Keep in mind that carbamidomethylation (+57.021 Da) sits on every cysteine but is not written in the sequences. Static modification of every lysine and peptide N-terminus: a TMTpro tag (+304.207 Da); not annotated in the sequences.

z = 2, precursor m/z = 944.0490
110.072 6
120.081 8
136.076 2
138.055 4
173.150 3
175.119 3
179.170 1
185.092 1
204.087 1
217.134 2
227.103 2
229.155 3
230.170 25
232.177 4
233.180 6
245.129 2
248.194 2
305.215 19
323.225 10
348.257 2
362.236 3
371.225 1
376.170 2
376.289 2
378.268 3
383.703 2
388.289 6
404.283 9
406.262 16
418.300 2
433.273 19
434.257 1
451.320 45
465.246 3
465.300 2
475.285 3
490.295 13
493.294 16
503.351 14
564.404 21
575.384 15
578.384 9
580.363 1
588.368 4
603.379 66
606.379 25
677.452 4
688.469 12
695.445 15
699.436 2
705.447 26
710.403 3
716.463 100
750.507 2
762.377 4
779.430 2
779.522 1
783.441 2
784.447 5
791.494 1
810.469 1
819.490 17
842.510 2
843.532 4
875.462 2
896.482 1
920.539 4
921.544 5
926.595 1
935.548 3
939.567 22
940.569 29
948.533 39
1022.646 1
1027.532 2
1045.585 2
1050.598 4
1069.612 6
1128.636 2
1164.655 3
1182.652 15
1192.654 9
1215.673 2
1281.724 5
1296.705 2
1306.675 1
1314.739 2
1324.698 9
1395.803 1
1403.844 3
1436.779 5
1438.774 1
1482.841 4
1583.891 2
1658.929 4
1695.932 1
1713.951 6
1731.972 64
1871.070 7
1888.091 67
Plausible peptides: {"TSLVNEPFMLK": "high"}
Modifications: only the fixed ones; Monoisotopic mass: 1886.0833 Da; Mass error: +0.1 ppm; Intensity explained: 37%; Cleavages seen: 10 of 10; From protein: Four and a half LIM domains protein 1 (FHL1, A0A9F2NR56); Protein's organism: Python bivittatus; Cleavage: one end was not made by the enzyme; Residues the ladder does not order: none
Marked peaks: imm F 120.081 | tag ion 305.215 | int PFM 376.170 | a1 378.268 | b1 406.262 | y1 451.320 | a2 465.300 | b2-H2O 475.285 | b2 493.294 | y2 564.404 | a3 578.384 | b3-H2O 588.368 | b3 606.379 | a4 677.452 | y3 695.445 | b4 705.447 | a5 791.494 | b5 819.490 | y4 842.510 | a6 920.539 | y5 939.567 | b6 948.533 | b7 1045.585 | y6-H2O 1050.598 | a8 1164.655 | y7 1182.652 | b8 1192.654 | y8 1281.724 | b9-NH3 1306.675 | b10 1436.779

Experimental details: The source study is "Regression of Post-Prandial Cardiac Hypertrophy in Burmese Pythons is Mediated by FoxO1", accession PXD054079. Taxonomy: Python bivittatus. Sample conditions: material: heart ventricle tissue; mixed: pooled feeding timepoints (TMT multiplex). Digestion: trypsin. MS used: Q Exactive HF-X. Charge deconvolution was applied to those fragments whose charge was readable.